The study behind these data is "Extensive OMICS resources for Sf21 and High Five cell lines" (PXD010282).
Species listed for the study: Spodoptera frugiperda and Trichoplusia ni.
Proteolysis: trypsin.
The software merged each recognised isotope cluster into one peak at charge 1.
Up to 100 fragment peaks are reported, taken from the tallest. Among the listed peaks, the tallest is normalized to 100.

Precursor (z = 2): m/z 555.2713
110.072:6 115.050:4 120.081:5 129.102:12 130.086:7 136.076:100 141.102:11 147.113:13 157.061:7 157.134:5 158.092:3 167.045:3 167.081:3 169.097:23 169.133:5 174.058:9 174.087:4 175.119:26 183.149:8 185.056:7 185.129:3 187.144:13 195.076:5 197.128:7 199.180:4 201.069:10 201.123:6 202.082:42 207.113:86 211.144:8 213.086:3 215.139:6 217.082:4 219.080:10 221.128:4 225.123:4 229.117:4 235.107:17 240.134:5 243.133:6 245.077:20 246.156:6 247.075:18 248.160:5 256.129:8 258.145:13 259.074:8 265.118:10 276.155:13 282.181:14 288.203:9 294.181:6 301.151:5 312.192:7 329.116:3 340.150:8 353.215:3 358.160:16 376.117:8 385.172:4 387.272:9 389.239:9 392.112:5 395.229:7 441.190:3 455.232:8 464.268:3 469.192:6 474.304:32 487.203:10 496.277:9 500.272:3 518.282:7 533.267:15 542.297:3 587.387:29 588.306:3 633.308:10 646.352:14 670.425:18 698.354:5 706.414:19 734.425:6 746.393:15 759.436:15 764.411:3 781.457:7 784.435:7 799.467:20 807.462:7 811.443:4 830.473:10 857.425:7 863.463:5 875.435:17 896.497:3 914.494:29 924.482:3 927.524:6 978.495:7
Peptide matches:
1. MDEM[Oxidation]LSVIR, strong, 90%
Mods: oxidation on M4; Matched intensity: 21%; Measured neutral mass: 1108.528 Da; Order taken from the database: none
Assignments:
y1-NH3: 158.092
y1: 175.119
a2: 219.080
b2: 247.075
y2: 288.203
b3: 376.117
y3: 387.272
y4: 474.304
y5: 587.387
y6-CH4SO: 670.425
y6: 734.425
y7-CH4SO: 799.467
y7: 863.463
y8-CH4SO: 914.494
y8: 978.495
Probably mixed in: AYELDEIEK, charge 2, m/z 555.27; its peaks: y1 147.113, b2 235.107, y2 276.155, y3 389.239, y4 518.282, y5 633.308, y6 746.393, y7 875.435